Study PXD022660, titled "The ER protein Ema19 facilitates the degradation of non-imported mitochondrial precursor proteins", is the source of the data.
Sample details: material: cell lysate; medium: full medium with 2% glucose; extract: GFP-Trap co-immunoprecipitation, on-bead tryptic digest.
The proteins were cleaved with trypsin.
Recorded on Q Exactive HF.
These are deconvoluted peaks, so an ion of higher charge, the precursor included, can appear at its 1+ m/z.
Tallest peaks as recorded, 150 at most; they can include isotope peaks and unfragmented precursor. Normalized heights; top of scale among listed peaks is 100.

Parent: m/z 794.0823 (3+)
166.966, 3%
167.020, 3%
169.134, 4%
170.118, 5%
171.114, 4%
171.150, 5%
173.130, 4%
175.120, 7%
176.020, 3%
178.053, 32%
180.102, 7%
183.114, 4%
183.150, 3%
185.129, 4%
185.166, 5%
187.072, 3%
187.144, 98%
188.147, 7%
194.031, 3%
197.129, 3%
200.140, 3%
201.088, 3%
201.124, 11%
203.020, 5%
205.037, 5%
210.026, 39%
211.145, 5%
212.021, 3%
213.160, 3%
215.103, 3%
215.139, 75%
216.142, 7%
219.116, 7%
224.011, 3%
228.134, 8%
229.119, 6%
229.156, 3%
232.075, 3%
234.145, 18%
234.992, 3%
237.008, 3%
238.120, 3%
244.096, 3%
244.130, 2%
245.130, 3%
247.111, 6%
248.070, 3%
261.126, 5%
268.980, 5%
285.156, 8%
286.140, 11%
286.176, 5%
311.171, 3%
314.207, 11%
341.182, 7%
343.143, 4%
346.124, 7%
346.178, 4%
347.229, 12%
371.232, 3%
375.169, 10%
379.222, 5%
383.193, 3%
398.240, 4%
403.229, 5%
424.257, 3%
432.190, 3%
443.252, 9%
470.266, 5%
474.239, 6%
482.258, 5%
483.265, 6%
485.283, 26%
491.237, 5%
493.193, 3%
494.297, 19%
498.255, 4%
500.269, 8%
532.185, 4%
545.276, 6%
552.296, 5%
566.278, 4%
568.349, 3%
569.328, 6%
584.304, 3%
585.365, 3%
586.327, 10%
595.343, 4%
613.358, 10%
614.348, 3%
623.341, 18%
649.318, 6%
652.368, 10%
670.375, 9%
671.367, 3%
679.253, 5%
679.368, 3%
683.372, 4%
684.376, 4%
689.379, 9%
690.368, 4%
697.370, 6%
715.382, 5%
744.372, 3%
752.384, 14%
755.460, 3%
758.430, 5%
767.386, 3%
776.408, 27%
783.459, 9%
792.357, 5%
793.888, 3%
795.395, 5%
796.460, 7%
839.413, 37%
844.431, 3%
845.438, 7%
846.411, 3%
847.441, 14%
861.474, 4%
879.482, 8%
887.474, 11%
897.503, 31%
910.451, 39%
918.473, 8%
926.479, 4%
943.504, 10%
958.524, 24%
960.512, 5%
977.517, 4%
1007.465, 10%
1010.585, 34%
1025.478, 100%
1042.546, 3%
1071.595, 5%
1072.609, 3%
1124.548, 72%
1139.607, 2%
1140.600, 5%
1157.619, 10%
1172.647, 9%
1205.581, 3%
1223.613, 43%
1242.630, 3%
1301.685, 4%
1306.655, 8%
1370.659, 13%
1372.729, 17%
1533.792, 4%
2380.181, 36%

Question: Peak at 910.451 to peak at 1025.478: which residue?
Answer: The separation is 115.027, consistent with aspartate (D) at residue mass 115.027.

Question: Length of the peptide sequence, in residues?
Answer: It has 22 residues.

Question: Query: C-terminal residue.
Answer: Lysine (K)

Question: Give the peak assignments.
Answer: 234.145 [y2], 347.229 [y3], 494.297 [y4], 623.341 [y5], 752.384 [y6], 839.413 [y7], 910.451 [y8], 1025.478 [y9], 1124.548 [y10], 1223.613 [y11], 1370.659 [y12], 215.139 [b2], 314.207 [b3], 443.252 [b4], 500.269 [b5], 613.358 [b6], 670.375 [b7], 783.459 [b8], 897.503 [b9], 1010.585 [b10], 1157.619 [b11], 1007.465 [y9-H2O], 1306.655 [y12-CH4SO], 197.129 [b2-H2O], 482.258 [b5-H2O], 595.343 [b6-H2O], 652.368 [b7-H2O], 879.482 [b9-H2O], 1139.607 [b11-H2O], 1140.600 [b11-NH3], 187.144 [a2], 585.365 [a6], 171.114 [int. GL], 173.130 [int. LS-CO], 183.114 [int. LS-H2O], 185.166 [int. LV-CO], 187.072 [int. EG], 200.140 [int. IN-CO], 201.124 [int. LS], 213.160 [int. LV], 215.103 [int. VD], 219.116 [int. M[Oxidation]V-CO], 228.134 [int. IN], 229.119 [int. VE], 247.111 [int. M[Oxidation]V], 261.126 [int. LM[Oxidation]], 285.156 [int. GIN], 286.140 [int. VEG], 346.124 [int. SEE], 346.178 [int. M[Oxidation]VV], 375.169 [int. NLM[Oxidation]], 398.240 [int. LGIN], 474.239 [int. NLM[Oxidation]V], 493.193 [int. SEEF], 188.147 [a2 13C], 216.142 [b2 13C]

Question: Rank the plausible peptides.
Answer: TLVEGLGINLM[Oxidation]VVDASEEFLSK
How sure: secure